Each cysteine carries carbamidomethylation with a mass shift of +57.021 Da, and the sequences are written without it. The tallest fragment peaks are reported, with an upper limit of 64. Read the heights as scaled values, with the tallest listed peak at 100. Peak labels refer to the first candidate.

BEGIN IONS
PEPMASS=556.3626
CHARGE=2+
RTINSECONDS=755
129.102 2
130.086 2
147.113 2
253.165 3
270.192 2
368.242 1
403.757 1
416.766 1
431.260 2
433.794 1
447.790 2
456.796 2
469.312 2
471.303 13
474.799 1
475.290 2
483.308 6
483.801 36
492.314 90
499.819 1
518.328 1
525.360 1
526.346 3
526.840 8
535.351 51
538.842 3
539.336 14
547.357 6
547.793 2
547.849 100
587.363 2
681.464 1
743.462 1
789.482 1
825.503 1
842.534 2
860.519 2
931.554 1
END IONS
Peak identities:
precursor-NH3 2+	547.849
precursor-H2O 2+	547.357
b9 2+	483.308
b2-NH3	253.165
b8 2+	447.790
y8	842.534
y1-H2O	129.102
y5	431.260
y6	587.363
y1-NH3	130.086
y1	147.113
b2	270.192
b9-NH3 2+	474.799
b4	525.360
y7	743.462
y8-NH3	825.503
b6-NH3 2+	368.242
b7-NH3 2+	403.757
b5	681.464
y9 2+	499.819
Best match: LRVRRAAAAK - 99%
Calculated mass: 1110.7098 Da
Precursor error: +0.8 ppm
Explained intensity: 38%
Protein match: 60S ribosomal protein L4 (LOC113508986, A0A7E5X5U8)

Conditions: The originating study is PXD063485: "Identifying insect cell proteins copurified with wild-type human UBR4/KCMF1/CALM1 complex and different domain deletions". The sample was sourced from Trichoplusia ni. Sample conditions: strain: High Five cells; material: purified recombinant human UBR4/KCMF1/CALM1 complex with copurified insect proteins; extract: HisTrap affinity and size-exclusion purification. Proteins were cut into peptides with trypsin. Precursors were fragmented using HCD; instrument: Orbitrap Exploris 480.